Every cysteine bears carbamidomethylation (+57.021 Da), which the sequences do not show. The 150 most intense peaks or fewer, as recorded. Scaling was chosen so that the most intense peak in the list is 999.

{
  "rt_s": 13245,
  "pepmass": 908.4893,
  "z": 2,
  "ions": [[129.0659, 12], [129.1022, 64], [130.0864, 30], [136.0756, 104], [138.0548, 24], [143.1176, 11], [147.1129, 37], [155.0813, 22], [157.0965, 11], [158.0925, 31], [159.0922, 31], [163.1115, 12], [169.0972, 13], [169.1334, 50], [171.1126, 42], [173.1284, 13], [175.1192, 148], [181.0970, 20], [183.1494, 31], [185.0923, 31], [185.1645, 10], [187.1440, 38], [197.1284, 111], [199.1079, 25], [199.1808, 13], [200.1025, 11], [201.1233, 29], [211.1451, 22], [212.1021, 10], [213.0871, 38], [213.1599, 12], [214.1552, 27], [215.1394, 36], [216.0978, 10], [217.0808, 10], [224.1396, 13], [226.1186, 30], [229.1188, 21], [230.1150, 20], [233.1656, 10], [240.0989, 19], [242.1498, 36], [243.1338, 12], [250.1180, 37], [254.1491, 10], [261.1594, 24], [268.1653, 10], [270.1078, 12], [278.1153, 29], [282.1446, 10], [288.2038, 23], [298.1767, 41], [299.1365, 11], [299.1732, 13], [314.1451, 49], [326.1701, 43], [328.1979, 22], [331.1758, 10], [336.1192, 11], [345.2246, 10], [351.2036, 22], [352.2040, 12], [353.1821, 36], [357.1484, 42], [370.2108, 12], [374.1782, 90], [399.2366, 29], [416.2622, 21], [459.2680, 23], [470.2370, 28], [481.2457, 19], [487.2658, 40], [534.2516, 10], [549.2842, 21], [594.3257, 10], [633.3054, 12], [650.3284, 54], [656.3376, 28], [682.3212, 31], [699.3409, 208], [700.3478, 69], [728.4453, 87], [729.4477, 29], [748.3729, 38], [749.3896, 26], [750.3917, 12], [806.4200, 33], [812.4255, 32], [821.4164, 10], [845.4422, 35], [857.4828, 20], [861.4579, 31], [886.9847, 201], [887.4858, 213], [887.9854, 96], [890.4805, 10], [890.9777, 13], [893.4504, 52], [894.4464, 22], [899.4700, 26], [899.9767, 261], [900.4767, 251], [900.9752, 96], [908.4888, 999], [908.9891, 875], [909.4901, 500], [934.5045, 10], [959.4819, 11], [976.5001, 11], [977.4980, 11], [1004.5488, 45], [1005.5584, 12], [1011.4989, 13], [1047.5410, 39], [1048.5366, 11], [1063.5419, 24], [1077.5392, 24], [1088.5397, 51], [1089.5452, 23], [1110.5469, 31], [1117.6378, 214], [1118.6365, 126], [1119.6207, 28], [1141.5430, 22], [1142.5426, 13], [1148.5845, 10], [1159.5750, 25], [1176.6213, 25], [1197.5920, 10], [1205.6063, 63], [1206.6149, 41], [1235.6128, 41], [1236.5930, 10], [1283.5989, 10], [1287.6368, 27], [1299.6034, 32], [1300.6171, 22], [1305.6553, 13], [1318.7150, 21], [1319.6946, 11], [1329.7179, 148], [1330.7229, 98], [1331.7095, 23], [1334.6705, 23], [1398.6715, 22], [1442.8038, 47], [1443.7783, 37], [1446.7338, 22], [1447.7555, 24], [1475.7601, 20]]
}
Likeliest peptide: (carb)-SSRLPDIFEAQIAGLR
Confidence: secure
Formula: C79H130N24O25
Bond coverage: 12 of 15
From protein: Keratin, type II cytoskeletal 7 (KRT7, P08729)
Residues: 134-149
Organism: Homo sapiens
Fragment annotation: int AG at 129.07; int GL-28 at 143.12; y1-17 at 158.09; int GL at 171.11; y1 at 175.12; int LP-28 at 183.15; int PD-28 at 185.09; int AQ at 200.10; int DI-28 at 201.12; int LP at 211.15; int PD at 213.09; int QI-28 at 214.16; int DI at 229.12; int IF-28 at 233.17; int QI at 242.15; int IF at 261.16; y2 at 288.20; int LPD at 326.17; y3-17 at 328.20; y3 at 345.22; b3-17 at 357.15; int QIAG at 370.21; b3 at 374.18; y4-17 at 399.24; y4 at 416.26; a4 at 459.27; b4-17 at 470.24; b4 at 487.27; b6-17 at 682.32; b6 at 699.34; b6 iso1 at 700.35; y7 at 728.45; y7 iso1 at 729.45; b7 at 812.43; y8 at 857.48; precursor-17(2+) at 899.98; precursor-17(2+) iso1 at 900.48; precursor-17(2+) iso2 at 900.98; precursor(2+) at 908.49; precursor(2+) iso1 at 908.99; precursor(2+) iso2 at 909.49; y9 at 1004.55; y9 iso1 at 1005.56; b9 at 1088.54; b9 iso1 at 1089.55; y10 at 1117.64; y10 iso1 at 1118.64; b10 at 1159.58; b11 at 1287.64; y12 at 1329.72; y12 iso1 at 1330.72; y13 at 1442.80

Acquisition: organism=Homo sapiens. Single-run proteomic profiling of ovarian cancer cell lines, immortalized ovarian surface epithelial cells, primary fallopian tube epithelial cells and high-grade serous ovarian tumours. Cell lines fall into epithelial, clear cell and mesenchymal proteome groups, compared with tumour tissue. Experimental condition: material: cell line; strain: OVKATE. The proteins had been digested by trypsin. Which fragmentation method? HCD.